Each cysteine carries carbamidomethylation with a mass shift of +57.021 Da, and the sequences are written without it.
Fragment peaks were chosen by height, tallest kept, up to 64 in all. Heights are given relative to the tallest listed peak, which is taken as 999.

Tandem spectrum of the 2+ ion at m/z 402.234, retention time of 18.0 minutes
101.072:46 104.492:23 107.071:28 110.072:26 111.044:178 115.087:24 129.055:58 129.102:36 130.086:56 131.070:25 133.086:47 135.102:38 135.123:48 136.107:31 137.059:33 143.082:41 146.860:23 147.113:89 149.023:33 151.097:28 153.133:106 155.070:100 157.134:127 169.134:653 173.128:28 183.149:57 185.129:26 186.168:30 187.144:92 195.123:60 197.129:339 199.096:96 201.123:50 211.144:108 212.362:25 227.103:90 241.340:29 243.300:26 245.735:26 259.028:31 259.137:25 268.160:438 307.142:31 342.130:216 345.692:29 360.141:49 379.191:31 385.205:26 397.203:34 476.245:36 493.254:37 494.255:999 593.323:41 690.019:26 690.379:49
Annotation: 135.123 = y1-H2O; 136.107 = y1-NH3; 153.133 = y1; 183.149 = a2; 211.144 = b2; 268.160 = y2; 342.130 = internal PED; 345.692 = y6++; 379.191 = y3-H2O; 397.203 = y3; 476.245 = y4-H2O; 494.255 = y4; 593.323 = y5; 690.379 = y6
Best candidate: IPVPEDK(+6) - very strong
PTMs: a heavy SILAC label on K7
Calculated monoisotopic mass: 802.4532 Da
Intensity explained: 44%
Bonds covered: 6 of 6
Protein: ATP synthase peripheral stalk subunit d, mitochondrial (Atp5pd, Q9DCX2)
Protein positions: 79-85
Organism: Mus musculus

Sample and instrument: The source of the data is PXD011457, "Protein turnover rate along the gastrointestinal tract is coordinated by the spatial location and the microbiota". Sampled organism(s): Mus musculus. The peptides come from proteins digested with trypsin. Precursors were fragmented using HCD.